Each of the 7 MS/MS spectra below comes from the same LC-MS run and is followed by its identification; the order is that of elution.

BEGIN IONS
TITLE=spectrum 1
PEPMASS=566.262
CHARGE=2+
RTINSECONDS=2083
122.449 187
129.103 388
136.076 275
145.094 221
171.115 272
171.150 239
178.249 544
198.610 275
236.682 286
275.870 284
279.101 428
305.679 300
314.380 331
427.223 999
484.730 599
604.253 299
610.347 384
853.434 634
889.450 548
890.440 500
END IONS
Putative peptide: YDAGDHGLQR
Match confidence: fairly confident
Formula: C47H70N16O17; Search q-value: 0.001
Annotated peaks: y5 at 610.347; y5++ at 305.679; y8 at 853.434; y8++ at 427.223; y9++ at 484.730; b2 at 279.101; int GL at 171.115; Imm-Y at 136.076

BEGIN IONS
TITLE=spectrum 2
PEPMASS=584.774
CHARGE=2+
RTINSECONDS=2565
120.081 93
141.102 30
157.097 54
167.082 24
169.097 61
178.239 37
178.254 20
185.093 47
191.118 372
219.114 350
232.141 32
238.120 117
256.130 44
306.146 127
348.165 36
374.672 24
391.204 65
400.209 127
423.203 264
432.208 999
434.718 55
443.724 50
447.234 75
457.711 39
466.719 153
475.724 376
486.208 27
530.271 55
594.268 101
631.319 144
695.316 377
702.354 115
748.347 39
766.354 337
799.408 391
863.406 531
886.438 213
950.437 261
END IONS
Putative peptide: AFSPATM(ox)NTGR
Match confidence: confident
Formula: C48H77N15O17S; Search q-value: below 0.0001
Annotated peaks: y2 at 232.141; y4 at 447.234; y5 at 594.268; y6 at 695.316; y6++ at 348.165; y7 at 766.354; y8 at 863.406; y8++ at 432.208; y9 at 950.437; y9++ at 475.724; b2 at 219.114; b3 at 306.146; y5-CH4SO at 530.271; y6-CH4SO at 631.319; y7-CH4SO at 702.354; y7-H2O at 748.347; y7-H2O++ at 374.672; y8-CH4SO at 799.408; y8-CH4SO++ at 400.209; y8-H2O++ at 423.203; y9-CH4SO at 886.438; y9-CH4SO++ at 443.724; y9-H2O++ at 466.719; a2 at 191.118; int PA-CO at 141.102; int SP-CO at 157.097; int SP-H2O at 167.082; int PA at 169.097; int SP at 185.093; int SPA-H2O at 238.120; int SPA at 256.130; Imm-F at 120.081

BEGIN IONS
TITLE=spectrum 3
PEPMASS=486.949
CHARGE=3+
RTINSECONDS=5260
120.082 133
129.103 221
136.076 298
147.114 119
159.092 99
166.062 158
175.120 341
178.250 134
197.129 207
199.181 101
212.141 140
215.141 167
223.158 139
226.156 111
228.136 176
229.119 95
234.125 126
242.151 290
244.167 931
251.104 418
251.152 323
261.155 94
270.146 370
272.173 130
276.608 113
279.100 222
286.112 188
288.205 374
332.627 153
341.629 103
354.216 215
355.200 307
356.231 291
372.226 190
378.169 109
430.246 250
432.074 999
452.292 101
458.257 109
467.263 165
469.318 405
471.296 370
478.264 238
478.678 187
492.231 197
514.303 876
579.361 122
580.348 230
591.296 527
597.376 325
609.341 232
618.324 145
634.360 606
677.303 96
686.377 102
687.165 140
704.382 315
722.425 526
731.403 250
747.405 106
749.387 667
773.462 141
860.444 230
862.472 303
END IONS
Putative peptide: KVQIQIDYVQPK
Match confidence: confident
Formula: C67H111N17O19; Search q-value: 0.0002
Annotated peaks: y1 at 147.114; y2 at 244.167; y3 at 372.226; y4 at 471.296; y5 at 634.360; y6 at 749.387; y7 at 862.472; b3 at 356.231; b4 at 469.318; b5 at 597.376; y1-H2O at 129.103; y3-H2O at 354.216; y3-NH3 at 355.200; b4-NH3 at 452.292; b4-H2O++ at 226.156; b5-H2O at 579.361; b5-NH3 at 580.348; int DYV at 378.169; Imm-Y at 136.076

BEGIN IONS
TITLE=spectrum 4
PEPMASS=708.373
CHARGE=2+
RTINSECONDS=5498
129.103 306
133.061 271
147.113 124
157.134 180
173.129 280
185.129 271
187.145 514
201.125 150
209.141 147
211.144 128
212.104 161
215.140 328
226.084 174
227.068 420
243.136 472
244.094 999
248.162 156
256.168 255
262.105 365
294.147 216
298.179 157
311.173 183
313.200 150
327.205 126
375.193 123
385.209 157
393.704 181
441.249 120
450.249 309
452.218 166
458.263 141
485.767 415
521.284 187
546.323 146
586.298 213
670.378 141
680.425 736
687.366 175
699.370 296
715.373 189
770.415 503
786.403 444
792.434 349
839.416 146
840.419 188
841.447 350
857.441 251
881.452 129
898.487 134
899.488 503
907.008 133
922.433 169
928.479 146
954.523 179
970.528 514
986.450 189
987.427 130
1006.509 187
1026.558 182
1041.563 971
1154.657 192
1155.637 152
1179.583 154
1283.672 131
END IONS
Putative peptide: TVKEQEALAALEN
Match confidence: confident
Formula: C60H102N16O23; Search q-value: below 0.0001
Annotated peaks: y1 at 133.061; y2 at 262.105; y3 at 375.193; b2 at 201.125; b4 at 458.263; b6 at 715.373; b7 at 786.403; b7++ at 393.704; b8 at 899.488; b8++ at 450.249; b9 at 970.528; b9++ at 485.767; b10 at 1041.563; b10++ at 521.284; b11 at 1154.657; y2-H2O at 244.094; b8-H2O++ at 441.249; a2 at 173.129; prec-H2O++ at 699.370; int AL-CO at 157.134; int AL at 185.129; int LE-CO at 215.140; int LE at 243.136; int ALA at 256.168; int ALAA at 327.205; int EALA at 385.209

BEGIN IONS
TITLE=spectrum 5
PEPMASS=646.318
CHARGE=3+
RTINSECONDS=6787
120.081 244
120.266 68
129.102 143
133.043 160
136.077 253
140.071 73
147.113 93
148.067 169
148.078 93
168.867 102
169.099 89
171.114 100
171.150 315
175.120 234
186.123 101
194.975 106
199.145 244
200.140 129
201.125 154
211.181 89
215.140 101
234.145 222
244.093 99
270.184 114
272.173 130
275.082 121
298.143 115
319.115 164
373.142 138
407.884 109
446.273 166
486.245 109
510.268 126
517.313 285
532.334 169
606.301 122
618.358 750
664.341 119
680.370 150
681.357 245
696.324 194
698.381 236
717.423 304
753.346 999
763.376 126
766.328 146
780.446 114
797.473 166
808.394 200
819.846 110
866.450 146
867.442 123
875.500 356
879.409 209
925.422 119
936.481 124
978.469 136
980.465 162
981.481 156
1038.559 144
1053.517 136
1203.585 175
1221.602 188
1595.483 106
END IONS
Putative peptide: LGVNNTVVC(cam)NLGGEEFSK
Match confidence: fairly confident
Formula: C82H133N23O29S; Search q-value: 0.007
Annotated peaks: y1 at 147.113; y2 at 234.145; y6 at 696.324; y7 at 753.346; y9 at 980.465; b2 at 171.114; b3 at 270.184; b7 at 698.381; y1-H2O at 129.102; b7-H2O at 680.370; b7-NH3 at 681.357; b10-H2O at 1053.517; int GGE at 244.093; Imm-F at 120.081; Imm-C(cam) at 133.043

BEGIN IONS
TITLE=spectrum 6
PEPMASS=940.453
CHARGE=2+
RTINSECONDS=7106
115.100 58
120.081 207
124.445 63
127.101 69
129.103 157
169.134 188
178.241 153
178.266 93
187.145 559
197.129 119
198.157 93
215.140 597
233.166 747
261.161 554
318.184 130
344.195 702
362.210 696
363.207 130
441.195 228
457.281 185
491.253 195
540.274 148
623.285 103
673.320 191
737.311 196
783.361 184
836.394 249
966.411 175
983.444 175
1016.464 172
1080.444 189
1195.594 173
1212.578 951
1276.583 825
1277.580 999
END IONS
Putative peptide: FITLEPVDEVNEAEM(ox)K
Match confidence: fairly confident
Formula: C82H130N18O30S; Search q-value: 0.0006
Annotated peaks: y5 at 623.285; y6 at 737.311; y7 at 836.394; y9 at 1080.444; y11 at 1276.583; b2 at 261.161; b3 at 362.210; y1-H2O at 129.103; y6-CH4SO at 673.320; y9-CH4SO at 1016.464; y11-CH4SO at 1212.578; b3-H2O at 344.195; b4-H2O at 457.281; a2 at 233.166; int PV-CO at 169.134; int IT-CO at 187.145; int PV at 197.129; int IT at 215.140; Imm-F at 120.081; y11 isotope at 1277.580

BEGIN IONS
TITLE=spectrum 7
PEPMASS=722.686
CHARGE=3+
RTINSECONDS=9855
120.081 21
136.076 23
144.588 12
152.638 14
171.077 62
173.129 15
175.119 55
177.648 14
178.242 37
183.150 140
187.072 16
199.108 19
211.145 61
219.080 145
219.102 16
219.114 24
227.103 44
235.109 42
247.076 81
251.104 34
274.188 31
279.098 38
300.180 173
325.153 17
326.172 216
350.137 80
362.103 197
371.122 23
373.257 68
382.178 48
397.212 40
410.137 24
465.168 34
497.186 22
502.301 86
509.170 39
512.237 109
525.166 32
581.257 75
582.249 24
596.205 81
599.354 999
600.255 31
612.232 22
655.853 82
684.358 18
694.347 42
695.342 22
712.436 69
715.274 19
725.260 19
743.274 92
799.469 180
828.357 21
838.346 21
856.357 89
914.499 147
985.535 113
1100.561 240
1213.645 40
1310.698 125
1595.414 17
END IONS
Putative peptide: DMDYAFLPIDADSIPEVVR
Match confidence: confident
Formula: C97H148N22O32S; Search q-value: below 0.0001
Annotated peaks: y1 at 175.119; y2 at 274.188; y3 at 373.257; y4 at 502.301; y5 at 599.354; y5++ at 300.180; y6 at 712.436; y7 at 799.469; y8 at 914.499; y9 at 985.535; y10 at 1100.561; y11 at 1213.645; y12 at 1310.698; y12++ at 655.853; b2 at 247.076; b3 at 362.103; b4 at 525.166; b5 at 596.205; b6 at 743.274; b7 at 856.357; b6-H2O at 725.260; b7-H2O at 838.346; a2 at 219.080; a6 at 715.274; a7 at 828.357; int LP-CO at 183.150; int DA at 187.072; int PE-CO at 199.108; int LP at 211.145; int AF at 219.114; int PE at 227.103; int YA at 235.109; int DY-CO at 251.104; int DY at 279.098; int PID at 326.172; int DYA at 350.137; int YAF at 382.178; int PIDA at 397.212; int MDY at 410.137; int PIDAD at 512.237; Imm-F at 120.081; Imm-Y at 136.076

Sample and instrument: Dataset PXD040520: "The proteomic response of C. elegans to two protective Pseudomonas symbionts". Organism of origin: Caenorhabditis elegans. Conditions of this sample: material: whole body; genotype: wild type; treatment: Pseudomonas lurida MYb11; time: 12 h post L4 (young adult); medium: peptone-free medium plates. Protease for the digest: trypsin. Fragment spectra were generated by HCD and measured on Orbitrap Fusion Lumos.